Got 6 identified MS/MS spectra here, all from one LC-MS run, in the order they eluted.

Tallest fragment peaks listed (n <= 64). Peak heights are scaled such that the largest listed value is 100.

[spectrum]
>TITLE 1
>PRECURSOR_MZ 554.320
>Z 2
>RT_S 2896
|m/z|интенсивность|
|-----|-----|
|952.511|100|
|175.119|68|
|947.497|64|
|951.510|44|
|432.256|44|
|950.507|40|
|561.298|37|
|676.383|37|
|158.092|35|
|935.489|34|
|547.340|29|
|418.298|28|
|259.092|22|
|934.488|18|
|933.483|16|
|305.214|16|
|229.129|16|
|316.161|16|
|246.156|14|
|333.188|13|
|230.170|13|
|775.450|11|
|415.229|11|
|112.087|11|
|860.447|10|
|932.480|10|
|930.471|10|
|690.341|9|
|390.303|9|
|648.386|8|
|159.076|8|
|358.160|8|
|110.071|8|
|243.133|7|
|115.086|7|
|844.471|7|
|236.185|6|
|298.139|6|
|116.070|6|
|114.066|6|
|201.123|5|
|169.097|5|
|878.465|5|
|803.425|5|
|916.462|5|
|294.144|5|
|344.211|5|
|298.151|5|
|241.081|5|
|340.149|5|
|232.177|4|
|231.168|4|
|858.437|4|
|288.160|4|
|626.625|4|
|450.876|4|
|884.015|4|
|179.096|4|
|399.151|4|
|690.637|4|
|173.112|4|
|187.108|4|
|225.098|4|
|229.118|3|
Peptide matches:
#1 [TMTpro]-IEEVSAR - 0.99
Fragment annotation:
112.087 → Imm-R-NH3
158.092 → y1-NH3
159.076 → SA internal
169.097 → VS-H2O internal
175.119 → y1
187.108 → VS internal
201.123 → EV-CO internal
229.118 → EV internal
229.129 → y2-NH3
241.081 → EE-H2O internal
246.156 → y2
259.092 → EE internal
305.214 → cleaved tag
316.161 → y3-NH3
333.188 → y3
340.149 → EEV-H2O internal
358.160 → EEV internal
390.303 → a1
415.229 → y4-NH3
418.298 → b1
432.256 → y4
547.340 → b2
561.298 → y5
648.386 → a3
676.383 → b3
690.341 → y6
775.450 → b4
844.471 → b5-H2O

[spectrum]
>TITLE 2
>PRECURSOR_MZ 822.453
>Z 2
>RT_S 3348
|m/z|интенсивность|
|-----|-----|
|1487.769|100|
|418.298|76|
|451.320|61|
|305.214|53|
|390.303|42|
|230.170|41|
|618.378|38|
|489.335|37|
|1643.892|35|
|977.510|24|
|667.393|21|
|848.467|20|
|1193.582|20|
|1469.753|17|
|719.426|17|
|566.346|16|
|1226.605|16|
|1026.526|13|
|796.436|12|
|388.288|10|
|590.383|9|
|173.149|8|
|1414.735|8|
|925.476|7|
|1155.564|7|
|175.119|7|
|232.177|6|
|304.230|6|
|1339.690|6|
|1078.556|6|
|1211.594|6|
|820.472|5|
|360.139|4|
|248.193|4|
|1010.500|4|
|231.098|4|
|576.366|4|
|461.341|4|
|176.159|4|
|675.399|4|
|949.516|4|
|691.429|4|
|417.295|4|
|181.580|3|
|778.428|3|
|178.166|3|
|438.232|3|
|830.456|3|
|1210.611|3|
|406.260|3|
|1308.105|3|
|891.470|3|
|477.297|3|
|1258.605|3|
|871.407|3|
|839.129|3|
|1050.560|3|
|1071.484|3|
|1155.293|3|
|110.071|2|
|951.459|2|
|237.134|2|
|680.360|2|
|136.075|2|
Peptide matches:
#1 [TMTpro]-LAETEETDK[TMTpro] - 0.99
Fragment annotation:
231.098 → ET internal
305.214 → cleaved tag
360.139 → ETE internal
390.303 → a1
418.298 → b1
451.320 → y1
461.341 → a2
489.335 → b2
566.346 → y2
590.383 → a3
618.378 → b3
667.393 → y3
691.429 → a4
719.426 → b4
778.428 → y4-H2O
796.436 → y4
820.472 → a5
830.456 → b5-H2O
848.467 → b5
925.476 → y5
949.516 → a6
977.510 → b6
1026.526 → y6
1050.560 → a7
1078.556 → b7
1155.564 → y7
1193.582 → b8
1226.605 → y8
1643.892 → precursor

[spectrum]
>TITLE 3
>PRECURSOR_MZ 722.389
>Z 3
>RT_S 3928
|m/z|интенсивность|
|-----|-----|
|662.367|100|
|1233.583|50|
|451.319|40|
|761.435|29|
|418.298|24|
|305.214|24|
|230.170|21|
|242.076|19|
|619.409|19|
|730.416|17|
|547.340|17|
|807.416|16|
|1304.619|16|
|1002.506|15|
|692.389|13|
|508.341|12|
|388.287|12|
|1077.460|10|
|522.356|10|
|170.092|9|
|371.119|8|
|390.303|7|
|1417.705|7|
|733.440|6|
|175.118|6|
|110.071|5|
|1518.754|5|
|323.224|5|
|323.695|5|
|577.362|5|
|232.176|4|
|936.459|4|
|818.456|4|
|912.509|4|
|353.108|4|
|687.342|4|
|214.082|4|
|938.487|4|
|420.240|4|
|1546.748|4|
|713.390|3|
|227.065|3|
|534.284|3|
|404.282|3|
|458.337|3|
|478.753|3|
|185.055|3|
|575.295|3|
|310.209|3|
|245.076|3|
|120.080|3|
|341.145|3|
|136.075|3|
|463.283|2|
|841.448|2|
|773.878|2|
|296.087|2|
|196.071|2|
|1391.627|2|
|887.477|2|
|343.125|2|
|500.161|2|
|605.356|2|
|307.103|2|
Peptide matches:
#1 [TMTpro]-RGPDQMEDALEPAK[TMTpro] - 0.99
Fragment annotation:
305.214 → cleaved tag
310.209 → y3++
341.145 → PDQ internal
451.319 → y1
522.356 → y2
619.409 → y3
713.390 → b4-NH3
730.416 → b4
773.878 → b11++
841.448 → b5-NH3
1233.583 → b8
1304.619 → b9
1417.705 → b10
1518.754 → a11
1546.748 → b11

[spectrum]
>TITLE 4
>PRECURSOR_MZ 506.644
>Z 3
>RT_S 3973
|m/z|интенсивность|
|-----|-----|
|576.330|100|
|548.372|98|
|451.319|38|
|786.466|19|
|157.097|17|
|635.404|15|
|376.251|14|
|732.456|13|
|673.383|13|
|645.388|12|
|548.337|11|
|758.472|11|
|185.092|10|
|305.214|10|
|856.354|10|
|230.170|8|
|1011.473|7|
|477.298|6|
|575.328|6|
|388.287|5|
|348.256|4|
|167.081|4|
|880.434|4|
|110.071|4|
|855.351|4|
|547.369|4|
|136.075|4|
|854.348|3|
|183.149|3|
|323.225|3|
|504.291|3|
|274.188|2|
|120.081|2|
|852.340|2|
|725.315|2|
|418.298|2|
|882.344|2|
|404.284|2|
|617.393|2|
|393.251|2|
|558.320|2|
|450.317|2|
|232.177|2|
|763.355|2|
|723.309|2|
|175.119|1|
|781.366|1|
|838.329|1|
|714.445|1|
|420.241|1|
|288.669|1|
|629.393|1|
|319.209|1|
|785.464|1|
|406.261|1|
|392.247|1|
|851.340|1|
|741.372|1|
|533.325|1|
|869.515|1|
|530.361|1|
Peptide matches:
#1 [TMTpro]-AEAPLPSPK[TMTpro] - 0.99
Fragment annotation:
157.097 → PS-CO internal
167.081 → PS-H2O internal
185.092 → PS internal
305.214 → cleaved tag
348.256 → a1
376.251 → b1
451.319 → y1
477.298 → a2
530.361 → y2-H2O
548.337 → a3
548.372 → y2
558.320 → b3-H2O
576.330 → b3
617.393 → y3-H2O
635.404 → y3
645.388 → a4
673.383 → b4
714.445 → y4-H2O
732.456 → y4
758.472 → a5
786.466 → b5

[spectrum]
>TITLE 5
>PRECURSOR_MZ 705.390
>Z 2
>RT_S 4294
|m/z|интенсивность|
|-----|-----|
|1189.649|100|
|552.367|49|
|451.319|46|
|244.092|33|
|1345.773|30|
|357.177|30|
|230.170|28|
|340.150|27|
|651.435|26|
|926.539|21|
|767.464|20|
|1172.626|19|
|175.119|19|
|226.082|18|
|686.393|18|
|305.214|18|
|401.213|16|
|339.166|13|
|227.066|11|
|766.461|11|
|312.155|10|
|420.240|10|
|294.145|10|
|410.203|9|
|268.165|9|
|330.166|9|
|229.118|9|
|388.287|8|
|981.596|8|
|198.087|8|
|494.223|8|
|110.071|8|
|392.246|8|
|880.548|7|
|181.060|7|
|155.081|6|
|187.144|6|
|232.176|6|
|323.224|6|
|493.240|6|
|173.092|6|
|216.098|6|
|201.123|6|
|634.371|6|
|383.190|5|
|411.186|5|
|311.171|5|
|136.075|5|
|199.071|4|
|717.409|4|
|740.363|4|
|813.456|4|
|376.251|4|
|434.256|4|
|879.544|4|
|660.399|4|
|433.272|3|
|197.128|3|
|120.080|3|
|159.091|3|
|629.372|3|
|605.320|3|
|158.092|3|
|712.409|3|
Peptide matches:
#1 [TMTpro]-DITM[Oxidation]VAGGLGR - 0.90
Fragment annotation:
158.092 → y1-NH3
175.119 → y1
305.214 → cleaved tag
392.246 → a1
420.240 → b1
629.372 → y7
634.371 → b3
712.409 → y8-CH4SO
717.409 → b4-CH4SO
813.456 → y9-CH4SO
926.539 → y10-CH4SO

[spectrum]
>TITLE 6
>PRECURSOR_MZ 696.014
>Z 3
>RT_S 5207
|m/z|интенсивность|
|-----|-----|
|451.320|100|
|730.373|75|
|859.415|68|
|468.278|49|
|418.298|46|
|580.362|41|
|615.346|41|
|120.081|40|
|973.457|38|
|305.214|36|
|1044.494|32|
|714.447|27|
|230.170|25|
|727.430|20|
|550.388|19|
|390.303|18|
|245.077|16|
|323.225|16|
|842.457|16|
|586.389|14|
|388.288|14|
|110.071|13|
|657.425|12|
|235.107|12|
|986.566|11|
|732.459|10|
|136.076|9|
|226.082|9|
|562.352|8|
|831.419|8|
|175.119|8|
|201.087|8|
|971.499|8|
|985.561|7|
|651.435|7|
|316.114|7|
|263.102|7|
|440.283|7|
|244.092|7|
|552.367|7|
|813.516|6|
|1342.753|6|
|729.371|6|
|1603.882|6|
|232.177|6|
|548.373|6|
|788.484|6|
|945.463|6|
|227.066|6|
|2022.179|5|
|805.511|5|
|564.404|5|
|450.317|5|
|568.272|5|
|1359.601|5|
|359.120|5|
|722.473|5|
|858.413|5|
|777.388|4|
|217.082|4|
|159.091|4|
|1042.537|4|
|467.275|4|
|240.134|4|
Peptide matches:
#1 [TMTpro]-YFDENAAEDFEK[TMTpro] - 0.99
Fragment annotation:
120.081 → Imm-F
136.076 → Imm-Y
201.087 → AE internal
217.082 → DE-CO internal
226.082 → EN-H2O internal
227.066 → DE-H2O internal
235.107 → FD-CO internal
244.092 → EN internal
245.077 → DE internal
263.102 → FD internal
305.214 → cleaved tag
316.114 → AED internal
359.120 → DEN internal
440.283 → a1
451.320 → y1
468.278 → b1
562.352 → y2-H2O
580.362 → y2
615.346 → b2
727.430 → y3
730.373 → b3
831.419 → a4
842.457 → y4
859.415 → b4
945.463 → a5
971.499 → y5
973.457 → b5
1042.537 → y6
1044.494 → b6
1359.601 → b9

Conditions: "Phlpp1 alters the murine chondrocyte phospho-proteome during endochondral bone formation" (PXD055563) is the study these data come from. Taxon: Mus musculus. The sample: material: chondrocytes; extract: total protein (unenriched); fraction: 05. Proteins were cut into peptides with trypsin. Spectra from Orbitrap Fusion Lumos.